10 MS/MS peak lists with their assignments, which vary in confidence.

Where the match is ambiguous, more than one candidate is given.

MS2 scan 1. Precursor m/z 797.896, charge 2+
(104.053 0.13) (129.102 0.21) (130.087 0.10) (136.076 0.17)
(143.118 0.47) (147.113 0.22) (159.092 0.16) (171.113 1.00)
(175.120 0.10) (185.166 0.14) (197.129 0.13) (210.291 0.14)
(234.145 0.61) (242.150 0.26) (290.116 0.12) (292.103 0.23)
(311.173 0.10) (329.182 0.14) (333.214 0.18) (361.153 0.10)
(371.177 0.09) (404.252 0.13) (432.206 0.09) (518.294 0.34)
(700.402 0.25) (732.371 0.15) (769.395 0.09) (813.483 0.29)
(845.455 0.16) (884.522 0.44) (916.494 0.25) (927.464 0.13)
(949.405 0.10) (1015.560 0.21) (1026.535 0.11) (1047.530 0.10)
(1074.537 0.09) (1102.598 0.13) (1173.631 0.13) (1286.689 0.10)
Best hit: NPDEIVASHGADTLR
Conf.: moderate, 70%
Peak annotations: 175.120: y1, 732.371: y14-NH3 2+, 769.395: y7, 927.464: y9, 1026.535: y10

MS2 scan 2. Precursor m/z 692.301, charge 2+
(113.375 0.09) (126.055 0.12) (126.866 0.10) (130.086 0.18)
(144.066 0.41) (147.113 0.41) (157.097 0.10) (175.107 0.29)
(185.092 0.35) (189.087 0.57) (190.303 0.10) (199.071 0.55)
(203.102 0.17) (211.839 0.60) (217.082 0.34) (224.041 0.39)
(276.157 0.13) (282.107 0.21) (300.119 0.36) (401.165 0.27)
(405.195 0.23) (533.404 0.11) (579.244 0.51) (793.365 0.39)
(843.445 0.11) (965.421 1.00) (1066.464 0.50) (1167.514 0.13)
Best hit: no confident match

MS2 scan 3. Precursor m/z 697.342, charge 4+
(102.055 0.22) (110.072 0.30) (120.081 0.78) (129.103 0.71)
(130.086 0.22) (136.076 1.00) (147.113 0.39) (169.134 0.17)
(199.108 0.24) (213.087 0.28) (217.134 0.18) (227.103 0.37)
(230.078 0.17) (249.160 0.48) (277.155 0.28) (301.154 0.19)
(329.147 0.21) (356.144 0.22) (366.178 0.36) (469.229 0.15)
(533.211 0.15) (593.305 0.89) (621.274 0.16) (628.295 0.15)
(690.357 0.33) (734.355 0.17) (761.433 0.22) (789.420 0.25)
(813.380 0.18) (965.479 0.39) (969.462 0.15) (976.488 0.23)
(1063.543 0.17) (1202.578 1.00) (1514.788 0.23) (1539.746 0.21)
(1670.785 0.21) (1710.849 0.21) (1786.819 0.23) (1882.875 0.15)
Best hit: LEKGEEPEYTALRELEEETGYTAK with an M+1 precursor
Conf.: weak, 50%
Peak annotations: 102.055: imm. E, 129.103: y1-H2O, 130.086: y1-NH3, 136.076: imm. Y, 147.113: y1, 1710.849: y15

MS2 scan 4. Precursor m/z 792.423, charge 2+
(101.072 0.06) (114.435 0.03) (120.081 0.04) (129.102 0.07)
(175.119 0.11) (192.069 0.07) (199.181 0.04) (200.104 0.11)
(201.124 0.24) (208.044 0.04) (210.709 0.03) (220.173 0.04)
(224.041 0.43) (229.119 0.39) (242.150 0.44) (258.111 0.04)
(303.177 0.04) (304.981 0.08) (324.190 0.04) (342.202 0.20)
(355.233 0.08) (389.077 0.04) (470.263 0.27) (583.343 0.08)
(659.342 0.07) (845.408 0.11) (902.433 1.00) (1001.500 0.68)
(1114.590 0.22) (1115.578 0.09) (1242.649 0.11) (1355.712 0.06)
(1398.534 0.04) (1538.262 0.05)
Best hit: DILQLVGGEE(me)NVQR
Conf.: moderate, 80%
Peak annotations: 101.072: imm. Q, 175.119: y1, 201.124: a2, 229.119: b2, 242.150: int. LQ, 258.111: int. E(me)N, 303.177: y2, 324.190: b3-H2O, 342.202: b3, 355.233: int. ILQ, 470.263: b4, 583.343: b5, 659.342: y5, 845.408: y7, 902.433: y8, 1001.500: y9, 1114.590: y10, 1242.649: y11, 1355.712: y12

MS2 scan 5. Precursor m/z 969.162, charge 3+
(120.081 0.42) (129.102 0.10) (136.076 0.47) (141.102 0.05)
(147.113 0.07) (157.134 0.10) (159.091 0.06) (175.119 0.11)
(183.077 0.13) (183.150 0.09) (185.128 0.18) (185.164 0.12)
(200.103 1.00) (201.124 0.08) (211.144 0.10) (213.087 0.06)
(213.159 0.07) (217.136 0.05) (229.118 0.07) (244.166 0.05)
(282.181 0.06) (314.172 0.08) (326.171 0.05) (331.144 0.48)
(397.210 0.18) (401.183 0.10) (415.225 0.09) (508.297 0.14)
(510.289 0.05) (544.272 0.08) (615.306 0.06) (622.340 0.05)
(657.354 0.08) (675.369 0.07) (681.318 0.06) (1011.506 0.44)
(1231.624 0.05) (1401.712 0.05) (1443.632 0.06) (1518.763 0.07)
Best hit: unassigned

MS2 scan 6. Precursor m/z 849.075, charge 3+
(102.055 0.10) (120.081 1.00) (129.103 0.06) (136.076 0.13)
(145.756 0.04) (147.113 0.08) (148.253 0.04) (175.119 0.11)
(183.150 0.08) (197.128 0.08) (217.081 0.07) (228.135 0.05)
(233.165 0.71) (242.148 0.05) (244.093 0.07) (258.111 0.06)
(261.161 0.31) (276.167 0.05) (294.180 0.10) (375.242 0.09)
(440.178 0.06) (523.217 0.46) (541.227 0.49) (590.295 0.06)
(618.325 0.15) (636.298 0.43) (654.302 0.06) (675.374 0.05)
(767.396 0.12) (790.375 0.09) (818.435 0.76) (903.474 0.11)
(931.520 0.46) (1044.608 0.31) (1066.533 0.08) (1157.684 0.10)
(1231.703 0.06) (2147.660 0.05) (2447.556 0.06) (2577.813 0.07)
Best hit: FLENLFSEQEIEYLSHE(me)EFK
Conf.: very weak, 20%
Competing matches: FLENLFSEQEIEYLSHEE(me)FK - very weak, 20%
Same sequence; the site is what is uncertain.
Peak annotations (first sequence): 102.055: imm. E, 120.081: imm. F, 129.103: y1-H2O, 136.076: imm. Y, 147.113: y1, 233.165: a2, 261.161: b2, 294.180: y2, 790.375: y6, 903.474: y7, 1066.533: y8

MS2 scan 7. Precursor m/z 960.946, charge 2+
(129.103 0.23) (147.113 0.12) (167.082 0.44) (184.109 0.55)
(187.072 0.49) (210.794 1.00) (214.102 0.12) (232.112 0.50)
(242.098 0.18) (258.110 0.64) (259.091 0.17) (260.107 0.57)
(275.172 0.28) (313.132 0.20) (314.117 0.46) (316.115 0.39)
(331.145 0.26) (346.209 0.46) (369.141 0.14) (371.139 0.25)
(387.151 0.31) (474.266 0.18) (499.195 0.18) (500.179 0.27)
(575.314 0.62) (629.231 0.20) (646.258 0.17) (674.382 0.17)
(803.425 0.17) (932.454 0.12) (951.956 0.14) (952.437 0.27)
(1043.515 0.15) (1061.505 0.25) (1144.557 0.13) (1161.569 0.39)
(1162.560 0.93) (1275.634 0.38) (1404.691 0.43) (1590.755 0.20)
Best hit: QMAGEEITQ(deam)EEVTQAQK
Conf.: very strong, 98%
Modifications: deamidation on Q9
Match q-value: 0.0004
From protein: UPF0342 protein YheA (yheA, O07542)
Location: 56-72
Peak annotations: 129.103: y1-H2O, 147.113: y1, 187.072: int. GE, 232.112: a2, 242.098: b2-H2O, 258.110: int. AGE, 259.091: int. EE, 260.107: b2, 275.172: y2, 313.132: b3-H2O, 314.117: b3-NH3, 316.115: int. GEE, 331.145: b3, 346.209: y3, 371.139: b4-NH3, 387.151: int. AGEE, 474.266: y4, 499.195: b5-H2O, 500.179: b5-NH3, 575.314: y5, 629.231: b6-NH3, 646.258: b6, 674.382: y6, 803.425: y7, 932.454: y8, 951.956: p-H2O 2+, 952.437: p-NH3 2+, 1043.515: y9-H2O, 1061.505: y9, 1144.557: y10-H2O, 1162.560: y10, 1275.634: y11, 1404.691: y12, 1590.755: y14

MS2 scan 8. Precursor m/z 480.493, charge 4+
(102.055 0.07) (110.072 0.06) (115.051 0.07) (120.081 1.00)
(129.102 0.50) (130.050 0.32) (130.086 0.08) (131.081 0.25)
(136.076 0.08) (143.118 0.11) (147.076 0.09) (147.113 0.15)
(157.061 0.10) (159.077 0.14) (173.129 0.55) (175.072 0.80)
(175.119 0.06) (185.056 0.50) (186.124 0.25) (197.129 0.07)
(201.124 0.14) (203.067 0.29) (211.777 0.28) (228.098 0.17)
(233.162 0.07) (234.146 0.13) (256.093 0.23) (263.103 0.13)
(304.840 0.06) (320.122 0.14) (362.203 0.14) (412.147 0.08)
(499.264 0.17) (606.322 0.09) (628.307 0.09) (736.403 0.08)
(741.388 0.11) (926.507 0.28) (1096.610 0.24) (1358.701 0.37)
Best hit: DSASSIFN(deam)GIGKIEHGASK
Conf.: very strong, 98%
Modifications: deamidation on N8
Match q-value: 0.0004
From protein: Iron-sulfur cluster assembly protein SufD (sufD, O32165)
Location: 325-343
Peak annotations: 102.055: imm. E, 110.072: imm. H, 120.081: imm. F, 129.102: y1-H2O, 130.086: y1-NH3, 131.081: int. SA-CO, 147.113: y1, 159.077: int. SA, 173.129: int. SI-CO, 175.072: a2, 185.056: b2-H2O, 186.124: int. GK, 201.124: int. SI, 203.067: b2, 234.146: y2, 256.093: b3-H2O, 263.103: int. FN(deam), 320.122: int. FN(deam)G, 362.203: y4, 499.264: y5, 606.322: y12 2+, 628.307: y6, 736.403: y14 2+, 741.388: y7, 926.507: y9, 1096.610: y11, 1358.701: y13

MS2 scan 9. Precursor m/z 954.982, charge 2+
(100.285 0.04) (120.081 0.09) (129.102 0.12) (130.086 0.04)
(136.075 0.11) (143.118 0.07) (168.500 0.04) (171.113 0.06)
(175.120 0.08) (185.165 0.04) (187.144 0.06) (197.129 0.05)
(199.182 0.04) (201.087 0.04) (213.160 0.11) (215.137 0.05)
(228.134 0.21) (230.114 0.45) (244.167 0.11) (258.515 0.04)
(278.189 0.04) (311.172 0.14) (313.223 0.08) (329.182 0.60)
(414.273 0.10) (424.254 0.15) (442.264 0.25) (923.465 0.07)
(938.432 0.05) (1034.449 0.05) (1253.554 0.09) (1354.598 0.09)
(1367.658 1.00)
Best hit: unassigned

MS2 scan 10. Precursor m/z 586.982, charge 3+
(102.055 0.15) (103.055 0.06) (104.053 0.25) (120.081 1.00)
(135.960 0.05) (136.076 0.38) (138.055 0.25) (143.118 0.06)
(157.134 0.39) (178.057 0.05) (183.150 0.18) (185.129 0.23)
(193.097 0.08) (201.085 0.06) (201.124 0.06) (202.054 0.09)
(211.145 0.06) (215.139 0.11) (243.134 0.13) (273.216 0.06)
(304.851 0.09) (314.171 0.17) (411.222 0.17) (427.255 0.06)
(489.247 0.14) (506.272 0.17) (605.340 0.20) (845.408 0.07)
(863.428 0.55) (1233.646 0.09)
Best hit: ALEIVEAGIEEVW(diox)IR
Conf.: weak, 40%
Peak annotations: 102.055: imm. E, 157.134: a2, 185.129: b2, 314.171: b3, 427.255: b4, 489.247: y3-NH3, 506.272: y3, 605.340: y4, 845.408: y6-H2O, 863.428: y6

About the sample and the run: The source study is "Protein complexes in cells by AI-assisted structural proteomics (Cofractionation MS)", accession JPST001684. The sample analysed here came from Bacillus subtilis subsp. subtilis str. 168. Protease for the digest: trypsin. Measurements were performed with Q Exactive as the instrument.